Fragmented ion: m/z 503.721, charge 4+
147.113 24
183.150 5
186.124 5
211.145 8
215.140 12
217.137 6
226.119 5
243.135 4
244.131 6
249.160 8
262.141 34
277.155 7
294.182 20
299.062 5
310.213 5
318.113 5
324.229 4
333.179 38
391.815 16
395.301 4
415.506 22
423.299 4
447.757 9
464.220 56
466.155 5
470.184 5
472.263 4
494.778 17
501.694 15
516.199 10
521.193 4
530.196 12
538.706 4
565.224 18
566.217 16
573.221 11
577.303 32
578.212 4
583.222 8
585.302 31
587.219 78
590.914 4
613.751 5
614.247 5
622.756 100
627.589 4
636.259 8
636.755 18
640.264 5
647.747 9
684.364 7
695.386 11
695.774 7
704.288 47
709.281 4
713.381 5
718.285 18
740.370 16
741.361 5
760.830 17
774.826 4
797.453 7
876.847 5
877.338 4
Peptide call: LEYNYNSHNVYIMADK plus a calcium ion in place of two protons (+37.947 Da), site not determined
Conf.: 90%
Next best: none close
Measured neutral mass: 2010.855 Da
Assigned peaks: y1 = 147.113 | y2-H2O = 244.131 | y2 = 262.141 | internal-MAD = 318.113 | y3 = 333.179 | y4 = 464.220 | b8-H2O++ = 521.193 | b8++ = 530.196 | y5 = 577.303 | b9-H2O++ = 578.212 | b9++ = 587.219 | b10++ = 636.755 | b11-H2O++ = 709.281 | b11++ = 718.285 | y6 = 740.370 | b12++ = 774.826

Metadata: Organism of origin: Homo sapiens. The sample: strain: HEK293T; material: cells; genotype: overexpression of Flag-tagged human RIPK1; treatment: anti-Flag pull-down of Flag-RIPK1; extract: anti-Flag immunoprecipitate, in-gel tryptic digest. Digested with trypsin. For these measurements the instrument was Orbitrap Fusion and fragmentation was done by HCD.